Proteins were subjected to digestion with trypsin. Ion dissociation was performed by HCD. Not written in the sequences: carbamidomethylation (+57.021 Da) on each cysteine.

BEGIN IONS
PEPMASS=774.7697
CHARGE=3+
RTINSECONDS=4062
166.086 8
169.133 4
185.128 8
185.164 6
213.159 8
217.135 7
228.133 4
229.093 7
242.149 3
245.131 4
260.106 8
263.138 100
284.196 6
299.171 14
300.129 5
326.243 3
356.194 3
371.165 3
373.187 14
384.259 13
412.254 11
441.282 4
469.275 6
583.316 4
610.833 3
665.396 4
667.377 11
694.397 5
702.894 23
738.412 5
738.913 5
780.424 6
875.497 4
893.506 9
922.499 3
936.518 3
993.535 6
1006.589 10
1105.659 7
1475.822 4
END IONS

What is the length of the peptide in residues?
23 residues long.

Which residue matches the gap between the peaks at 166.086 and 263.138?
That is a gap of 97.052, so it matches proline (P) (residue mass 97.053).

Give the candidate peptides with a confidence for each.
ALGGIGPVDLLVNNAALVIMQPF (99%)

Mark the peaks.
- 166.086: y1
- 185.128: b2
- 185.164: internal-LV-CO
- 213.159: internal-LV
- 217.135: internal-IM-CO
- 228.133: internal-LGG
- 229.093: internal-NN
- 242.149: b3
- 245.131: internal-IM
- 260.106: internal-MQ
- 263.138: y2
- 284.196: internal-ALV
- 299.171: b4
- 300.129: internal-NNA
- 326.243: internal-LLV
- 371.165: internal-NNAA
- 373.187: y3-H2O
- 384.259: a5
- 412.254: b5
- 441.282: a6
- 469.275: b6
- 665.396: b8
- 780.424: b9
- 875.497: b10-H2O
- 893.506: b10
- 1006.589: b11
- 1105.659: b12
- 1475.822: b16